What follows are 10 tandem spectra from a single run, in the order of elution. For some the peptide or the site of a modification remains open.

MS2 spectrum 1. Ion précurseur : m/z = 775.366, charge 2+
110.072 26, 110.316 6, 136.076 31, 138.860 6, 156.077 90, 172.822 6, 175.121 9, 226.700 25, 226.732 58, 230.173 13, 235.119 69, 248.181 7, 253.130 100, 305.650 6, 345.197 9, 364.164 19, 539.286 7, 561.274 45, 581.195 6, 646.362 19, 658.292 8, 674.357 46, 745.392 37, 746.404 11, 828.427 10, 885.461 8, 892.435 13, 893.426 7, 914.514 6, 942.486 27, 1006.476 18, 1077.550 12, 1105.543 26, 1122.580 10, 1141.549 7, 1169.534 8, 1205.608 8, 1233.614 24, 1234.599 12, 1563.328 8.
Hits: {"[+229.1629]-DSEIAM[+15.9949]GGYQPH": 0.90}
Bond coverage: 9 of 11
Peaks accounted for: y2 253.130, y1 156.077, y2-H2O 235.119, b4 674.357, b3 561.274, b5 745.392, immonium Y 136.076, b8-CH4SO 942.486, b9-CH4SO 1105.543, immonium H 110.072, b10-CH4SO 1233.614, y3-NH3 364.164, a4 646.362, b8 1006.476, cleaved tag 230.173, b6 892.435, b10-CH4SO isotope 1234.599, b5 isotope 746.404, b6-CH4SO 828.427, b1 345.197, b7-CH4SO 885.461, y6 658.292, b9 1169.534, a9 1141.549, b6 isotope 893.426

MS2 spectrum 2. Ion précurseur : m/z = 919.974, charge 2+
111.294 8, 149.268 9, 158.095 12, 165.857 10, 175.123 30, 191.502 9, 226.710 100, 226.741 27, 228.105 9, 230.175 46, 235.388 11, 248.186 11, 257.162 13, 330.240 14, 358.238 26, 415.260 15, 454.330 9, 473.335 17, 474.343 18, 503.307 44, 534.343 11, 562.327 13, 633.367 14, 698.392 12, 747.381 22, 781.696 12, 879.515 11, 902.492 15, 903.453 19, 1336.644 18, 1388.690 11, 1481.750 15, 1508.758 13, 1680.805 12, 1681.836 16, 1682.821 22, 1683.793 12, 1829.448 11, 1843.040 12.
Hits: {"[+229.1629]-QGFASGSLDEDAASVR": 0.90}
Bond coverage: 7 of 15
Peaks accounted for: cleaved tag 230.175, y5 503.307, y1 175.123, b1 358.238, y7 747.381, b11 1336.644, b2 415.260, y15 1481.750, a1 330.240, b4 633.367, b3 562.327, y2-NH3 257.162, y1-NH3 158.095, a3 534.343

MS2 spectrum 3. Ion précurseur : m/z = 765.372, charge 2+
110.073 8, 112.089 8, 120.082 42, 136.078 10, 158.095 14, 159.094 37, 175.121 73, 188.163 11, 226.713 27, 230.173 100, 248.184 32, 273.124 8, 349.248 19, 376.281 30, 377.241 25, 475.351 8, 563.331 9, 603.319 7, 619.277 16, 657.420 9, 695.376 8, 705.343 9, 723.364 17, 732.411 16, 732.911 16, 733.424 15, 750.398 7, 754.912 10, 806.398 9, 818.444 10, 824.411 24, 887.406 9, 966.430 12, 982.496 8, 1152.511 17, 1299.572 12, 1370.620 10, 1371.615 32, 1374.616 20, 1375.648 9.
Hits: {"[+229.1629]-FWC[+57.0215]TWQTDR via the M+1 peak": 0.99}
Bond coverage: 5 of 8
Peaks accounted for: cleaved tag 230.173, y1 175.121, immonium F 120.082, immonium W 159.094, b1 377.241, b4 824.411, a1 349.248, y8 1152.511, b3 723.364, y1-NH3 158.095, y7 966.430, y6 806.398, b2 563.331, y5 705.343, immonium R-NH3 112.089, y2-NH3 273.124, a3 695.376

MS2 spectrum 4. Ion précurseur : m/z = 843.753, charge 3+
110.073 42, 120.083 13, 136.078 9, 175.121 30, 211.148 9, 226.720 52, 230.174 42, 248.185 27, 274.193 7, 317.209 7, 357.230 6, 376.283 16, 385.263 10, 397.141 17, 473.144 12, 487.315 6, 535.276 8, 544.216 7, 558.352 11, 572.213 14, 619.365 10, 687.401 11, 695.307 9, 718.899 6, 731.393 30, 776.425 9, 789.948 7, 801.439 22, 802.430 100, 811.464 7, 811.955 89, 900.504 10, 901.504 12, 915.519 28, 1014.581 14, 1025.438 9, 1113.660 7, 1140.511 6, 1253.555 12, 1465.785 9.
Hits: {"[+229.1629]-SIGAEDIVM[+15.9949]LNNGC[+57.0215]LC[+57.0215]C[+57.0215]TVR via the M+2 peak": 0.90, "[+229.1629]-SIGAEDIVM[+15.9949]LNN[+0.9840]GC[+57.0215]LC[+57.0215]C[+57.0215]TVR via the M+1 peak": 0.05}
The extra dalton could be deamidation or an isotope peak.
Bond coverage: 13 of 19
Peaks accounted for, assuming the first: b6 802.430, cleaved tag 230.174, y1 175.121, b7 915.519, b8 1014.581, y10 1253.555, b4 558.352, b5 687.401, y8 1025.438, y5 695.307, y4 535.276, y2 274.193, b1 317.209, y3-H2O 357.230, b3 487.315

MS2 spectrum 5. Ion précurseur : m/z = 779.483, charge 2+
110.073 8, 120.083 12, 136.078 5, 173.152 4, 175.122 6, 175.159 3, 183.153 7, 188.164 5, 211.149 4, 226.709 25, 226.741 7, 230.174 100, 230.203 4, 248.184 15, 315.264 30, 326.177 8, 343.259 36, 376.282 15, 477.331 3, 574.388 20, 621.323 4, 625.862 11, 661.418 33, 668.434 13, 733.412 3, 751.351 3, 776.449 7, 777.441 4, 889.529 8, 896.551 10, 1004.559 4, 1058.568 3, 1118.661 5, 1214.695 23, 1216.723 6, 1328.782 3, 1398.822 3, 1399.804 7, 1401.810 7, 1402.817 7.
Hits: {"[+229.1629]-LPLDIDSPTK[+229.1629] via the M+1 peak": 0.99}
Bond coverage: 8 of 9
Peaks accounted for: cleaved tag 230.174, b1 343.259, y4 661.418, a1 315.264, y9 1214.695, y3 574.388, y1 376.282, b4 668.434, b6 896.551, int(PLD) 326.177, y6 889.529, int(PL-CO) 183.153, y5 776.449, y7 1004.559, y5 isotope 777.441, int(PL) 211.149, y2 477.331

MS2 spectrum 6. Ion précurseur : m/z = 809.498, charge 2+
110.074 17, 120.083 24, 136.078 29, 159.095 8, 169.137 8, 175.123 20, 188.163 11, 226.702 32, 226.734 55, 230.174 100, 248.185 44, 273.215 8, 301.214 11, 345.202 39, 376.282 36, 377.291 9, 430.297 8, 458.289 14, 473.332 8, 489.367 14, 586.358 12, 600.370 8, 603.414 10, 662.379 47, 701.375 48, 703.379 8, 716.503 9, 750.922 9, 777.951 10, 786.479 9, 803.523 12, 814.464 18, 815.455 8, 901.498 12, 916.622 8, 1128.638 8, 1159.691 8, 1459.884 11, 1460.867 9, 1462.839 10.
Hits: {"[+229.1629]-DIQDISLNLK[+229.1629] via the M+1 peak": 0.99}
Bond coverage: 9 of 9
Protein's organism: Arabidopsis thaliana
Peaks accounted for: cleaved tag 230.174, b4 701.375, b1 345.202, y1 376.282, b5 814.464, b2 458.289, y2 489.367, b6 901.498, b3 586.358, y5 803.523, y3 603.414, y4 716.503, a5 786.479, y1 isotope 377.291, b8 1128.638, a2 430.297, y8 1159.691, y6 916.622, b5 isotope 815.455

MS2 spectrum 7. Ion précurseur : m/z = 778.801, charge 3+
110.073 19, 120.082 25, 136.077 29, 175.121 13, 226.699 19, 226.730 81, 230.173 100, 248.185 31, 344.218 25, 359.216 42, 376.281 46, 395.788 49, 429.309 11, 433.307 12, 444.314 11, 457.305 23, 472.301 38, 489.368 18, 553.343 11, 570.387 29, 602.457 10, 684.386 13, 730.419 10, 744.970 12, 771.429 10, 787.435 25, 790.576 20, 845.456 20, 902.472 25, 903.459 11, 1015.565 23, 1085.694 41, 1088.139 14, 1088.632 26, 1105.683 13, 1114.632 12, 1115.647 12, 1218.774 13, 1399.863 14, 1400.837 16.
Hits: {"[+229.1629]-NLIC[+57.0215]N[+0.9840]GLVLAEDGK[+229.1629]K[+229.1629] via the M+2 peak": 0.90}
Bond coverage: 11 of 14
Peaks accounted for: cleaved tag 230.173, y3 2+ 395.788, y1 376.281, b3 570.387, y6-NH3 1088.632, b6 902.472, b1 344.218, b7 1015.565, b2 457.305, y3 790.576, b5 845.456, y6 1105.683, y7 1218.774, b8 isotope 1115.647, b8 1114.632, a2 429.309, y6 2+ 553.343, b4 730.419

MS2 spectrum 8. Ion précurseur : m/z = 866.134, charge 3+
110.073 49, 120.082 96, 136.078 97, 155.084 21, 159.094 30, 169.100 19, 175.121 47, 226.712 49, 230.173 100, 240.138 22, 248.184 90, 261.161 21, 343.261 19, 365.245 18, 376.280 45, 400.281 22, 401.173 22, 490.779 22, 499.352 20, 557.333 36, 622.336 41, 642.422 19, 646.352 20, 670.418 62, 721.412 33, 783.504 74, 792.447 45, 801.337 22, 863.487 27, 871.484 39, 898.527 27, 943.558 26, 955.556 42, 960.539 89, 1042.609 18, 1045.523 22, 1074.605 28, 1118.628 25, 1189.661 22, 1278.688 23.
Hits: {"[+229.1629]-VNNLLN[+0.9840]GYAQGFNPAAVGGYGLR via the M+1 peak": 0.90}
Bond coverage: 14 of 22
Peaks accounted for: cleaved tag 230.173, immonium Y 136.078, immonium F 120.082, y10 960.539, b5 783.504, b4 670.418, y1 175.121, y8 792.447, b7 955.556, y6 622.336, b3 557.333, y7 721.412, b6 898.527, y9 863.487, b8 1118.628, y13 1278.688, int(PAA) 240.138, b9 1189.661, int(PA) 169.100, a4 642.422

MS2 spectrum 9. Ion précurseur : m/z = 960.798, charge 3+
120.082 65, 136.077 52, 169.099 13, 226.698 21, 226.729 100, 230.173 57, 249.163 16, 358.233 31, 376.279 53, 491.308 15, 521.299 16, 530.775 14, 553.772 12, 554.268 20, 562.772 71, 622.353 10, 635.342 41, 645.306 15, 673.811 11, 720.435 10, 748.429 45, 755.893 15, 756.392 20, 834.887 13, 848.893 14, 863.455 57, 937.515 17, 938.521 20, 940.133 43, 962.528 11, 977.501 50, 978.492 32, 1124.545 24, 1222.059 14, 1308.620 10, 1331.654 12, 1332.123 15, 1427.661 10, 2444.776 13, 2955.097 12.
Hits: not identified

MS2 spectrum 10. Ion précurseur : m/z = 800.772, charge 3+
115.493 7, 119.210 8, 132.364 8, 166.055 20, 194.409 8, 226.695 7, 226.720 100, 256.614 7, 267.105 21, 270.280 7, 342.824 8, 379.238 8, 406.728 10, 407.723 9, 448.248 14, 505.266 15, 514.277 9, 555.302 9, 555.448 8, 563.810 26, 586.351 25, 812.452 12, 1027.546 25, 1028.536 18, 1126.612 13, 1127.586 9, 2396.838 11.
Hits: {"[+229.1629]-AEVGPETNVLVMGAGPIGLVTM[+15.9949]": 0.90}
Bond coverage: 6 of 21
Protein's organism: Arabidopsis thaliana
Peaks accounted for: b4 586.351, b8 1027.546, y2 267.105, y1 166.055, b8 isotope 1028.536, b9 1126.612, b6 812.452

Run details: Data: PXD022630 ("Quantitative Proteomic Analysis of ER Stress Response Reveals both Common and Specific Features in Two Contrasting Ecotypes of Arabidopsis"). The biological source of the sample is Arabidopsis thaliana. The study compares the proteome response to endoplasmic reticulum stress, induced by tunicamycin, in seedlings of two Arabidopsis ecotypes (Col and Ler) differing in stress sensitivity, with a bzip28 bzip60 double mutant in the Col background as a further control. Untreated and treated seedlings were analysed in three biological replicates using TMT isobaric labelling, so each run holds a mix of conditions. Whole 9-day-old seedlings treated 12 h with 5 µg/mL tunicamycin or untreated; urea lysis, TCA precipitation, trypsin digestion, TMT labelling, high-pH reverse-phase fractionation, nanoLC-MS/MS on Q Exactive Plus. The sample: material: whole seedlings. The peptides result from digestion with trypsin. MS/MS fragmentation: HCD.